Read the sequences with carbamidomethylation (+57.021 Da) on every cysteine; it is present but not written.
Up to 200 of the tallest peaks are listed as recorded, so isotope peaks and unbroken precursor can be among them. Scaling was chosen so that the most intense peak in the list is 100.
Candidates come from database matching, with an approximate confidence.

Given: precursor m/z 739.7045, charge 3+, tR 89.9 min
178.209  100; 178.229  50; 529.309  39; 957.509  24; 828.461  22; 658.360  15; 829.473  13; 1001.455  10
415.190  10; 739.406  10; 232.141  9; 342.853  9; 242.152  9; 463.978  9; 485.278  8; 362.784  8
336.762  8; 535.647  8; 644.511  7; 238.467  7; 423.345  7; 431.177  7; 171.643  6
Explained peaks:
mz,ion
232.141,y(2)
415.190,b(5)
529.309,y(5)
658.360,y(6)
828.461,y(8)
957.509,y(9)
1001.455,b(10)-H2O
Assignment: GGAQTPLYCALQEGIEPLSGR
Probability correct: 0.90
Mods: only the fixed ones | Precursor mass error: +0.9 ppm | Matched intensity: 33% | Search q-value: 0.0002 | Protein: Dehydrogenase/reductase SDR family member 13 (DHRS13, Q6UX07) | Location: 260-280 | Precursor neutral mass: 2216.092 Da | Order not shown by the fragments: G1-T5, P6-Q12, G14-I15, P17-S19, G20-R21

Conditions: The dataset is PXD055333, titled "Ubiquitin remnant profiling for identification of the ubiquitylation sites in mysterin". The biological source of the sample is Homo sapiens. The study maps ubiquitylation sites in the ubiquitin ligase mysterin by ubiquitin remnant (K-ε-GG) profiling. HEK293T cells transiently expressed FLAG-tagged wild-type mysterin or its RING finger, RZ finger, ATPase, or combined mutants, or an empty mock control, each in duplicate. Sample conditions: strain: HEK293T; material: cells; genotype: mysterin ATPase mutant (K2426A/K2775A) overexpression; extract: K-ε-GG ubiquitin remnant peptide enrichment. The proteins underwent trypsin digestion. Instrument = Orbitrap Fusion Lumos; fragmentation = HCD.